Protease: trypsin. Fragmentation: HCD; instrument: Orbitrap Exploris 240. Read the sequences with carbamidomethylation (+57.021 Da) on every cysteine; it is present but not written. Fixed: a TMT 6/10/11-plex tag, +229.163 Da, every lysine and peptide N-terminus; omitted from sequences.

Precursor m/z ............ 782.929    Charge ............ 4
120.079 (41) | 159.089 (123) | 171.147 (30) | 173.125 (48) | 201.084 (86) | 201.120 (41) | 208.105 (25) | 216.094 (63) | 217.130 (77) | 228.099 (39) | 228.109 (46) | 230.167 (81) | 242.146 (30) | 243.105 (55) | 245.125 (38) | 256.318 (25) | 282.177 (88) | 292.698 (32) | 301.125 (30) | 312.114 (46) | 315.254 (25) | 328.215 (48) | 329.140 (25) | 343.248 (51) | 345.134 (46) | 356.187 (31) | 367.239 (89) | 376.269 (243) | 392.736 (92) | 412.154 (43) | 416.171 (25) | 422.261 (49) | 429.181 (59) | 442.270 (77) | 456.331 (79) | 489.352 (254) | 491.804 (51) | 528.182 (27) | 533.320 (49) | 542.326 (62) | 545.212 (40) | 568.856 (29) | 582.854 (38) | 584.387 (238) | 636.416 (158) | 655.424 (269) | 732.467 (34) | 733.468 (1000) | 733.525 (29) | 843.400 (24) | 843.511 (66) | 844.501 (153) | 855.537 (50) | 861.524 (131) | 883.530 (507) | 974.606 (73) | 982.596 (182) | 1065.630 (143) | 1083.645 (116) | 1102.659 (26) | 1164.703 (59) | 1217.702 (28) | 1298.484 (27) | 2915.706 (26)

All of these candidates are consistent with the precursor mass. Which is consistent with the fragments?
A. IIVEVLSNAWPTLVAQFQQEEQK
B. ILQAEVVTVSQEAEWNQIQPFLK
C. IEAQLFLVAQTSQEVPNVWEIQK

B fits best. Matched b and y fragment ions: 3 for A, 14 for B and 2 for C.

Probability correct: 99%
Peaks accounted for:
| m/z | ion |
|---|---|
| 376.269 | y1 |
| 489.352 | y2 |
| 636.416 | y3 |
| 733.468 | y4 |
| 367.239 | y4++ |
| 861.524 | y5 |
| 974.606 | y6 |
| 1102.659 | y7 |
| 343.248 | b1 |
| 456.331 | b2 |
| 584.387 | b3 |
| 655.424 | b4 |
| 883.530 | b6 |
| 982.596 | b7 |
| 1083.645 | b8 |
| 844.501 | y5-NH3 |
| 1065.630 | b8-H2O |
| 1164.703 | b9-H2O |
| 315.254 | a1 |
| 855.537 | a6 |
| 173.125 | int VT-CO |
| 201.084 | int AE |
| 201.120 | int VT |
| 216.094 | int SQ |
| 217.130 | int PF-CO |
| 242.146 | int LQ |
| 243.105 | int NQ |
| 245.125 | int PF |
| 301.125 | int WN |
| 329.140 | int QAE |
| 345.134 | int SQE |
| 356.187 | int NQI |
| 416.171 | int SQEA |
| 429.181 | int WNQ |
| 120.079 | imm F |
| 159.089 | imm W |
| 230.167 | tag ion |